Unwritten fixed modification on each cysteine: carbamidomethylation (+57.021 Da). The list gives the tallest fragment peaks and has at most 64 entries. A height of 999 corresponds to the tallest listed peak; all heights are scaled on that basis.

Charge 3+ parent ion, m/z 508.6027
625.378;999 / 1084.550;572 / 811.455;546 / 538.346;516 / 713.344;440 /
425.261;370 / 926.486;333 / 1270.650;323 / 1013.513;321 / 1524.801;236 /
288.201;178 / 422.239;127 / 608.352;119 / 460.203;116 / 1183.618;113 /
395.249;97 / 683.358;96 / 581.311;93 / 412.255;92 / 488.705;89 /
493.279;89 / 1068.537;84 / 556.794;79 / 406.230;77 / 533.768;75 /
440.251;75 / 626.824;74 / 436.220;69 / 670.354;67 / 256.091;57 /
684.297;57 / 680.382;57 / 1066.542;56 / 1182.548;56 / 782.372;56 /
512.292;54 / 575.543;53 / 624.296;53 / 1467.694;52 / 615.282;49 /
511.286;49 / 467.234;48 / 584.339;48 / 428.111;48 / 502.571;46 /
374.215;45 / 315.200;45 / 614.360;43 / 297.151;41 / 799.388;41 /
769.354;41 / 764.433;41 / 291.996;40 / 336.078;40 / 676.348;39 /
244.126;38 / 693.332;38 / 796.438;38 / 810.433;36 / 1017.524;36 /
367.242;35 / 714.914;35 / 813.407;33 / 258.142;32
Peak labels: {"y(2)": 288.20, "y(3)": 425.26, "y(4)": 538.35, "y(5)": 625.38, "y(6)": 811.46, "y(6)²⁺": 406.23, "y(7)": 926.49, "y(8)": 1013.51, "y(9)": 1084.55, "y(10)": 1183.62, "y(11)": 1270.65, "b(5)": 440.25, "b(6)": 511.29, "b(8)": 713.34, "y(5)-NH3": 608.35, "y(9)-H2O": 1066.54, "y(9)-H2O²⁺": 533.77, "y(11)-H2O²⁺": 626.82, "b(5)-H2O": 422.24, "b(6)-H2O": 493.28, "a(5)": 412.26, "int. GVS": 244.13, "int. SVA": 258.14}
Ranking:
- PGVSVASDWSIHLR (confidence 0.99)
PTMs: none; Molecular formula: C68H106N20O20; Calculated mass: 1522.7892 Da; Mass error: -1.9 ppm; Bonds covered: 10 of 13; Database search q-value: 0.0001; Measured neutral mass: 1522.786 Da; Order not shown by the fragments: P1-V3, L13-R14

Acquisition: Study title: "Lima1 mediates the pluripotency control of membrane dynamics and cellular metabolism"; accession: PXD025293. organism=Mus musculus. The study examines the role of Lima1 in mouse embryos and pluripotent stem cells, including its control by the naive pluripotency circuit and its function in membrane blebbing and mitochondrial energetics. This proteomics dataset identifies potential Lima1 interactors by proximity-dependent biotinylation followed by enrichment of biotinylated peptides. Recorded for this sample: treatment: proximity-dependent biotinylation of Lima1 interactors; extract: anti-biotin antibody enrichment of biotinylated peptides. Digestion of the proteins employed trypsin. These spectra were measured on timsTOF Pro. The software merged each recognised isotope cluster into one peak at charge 1.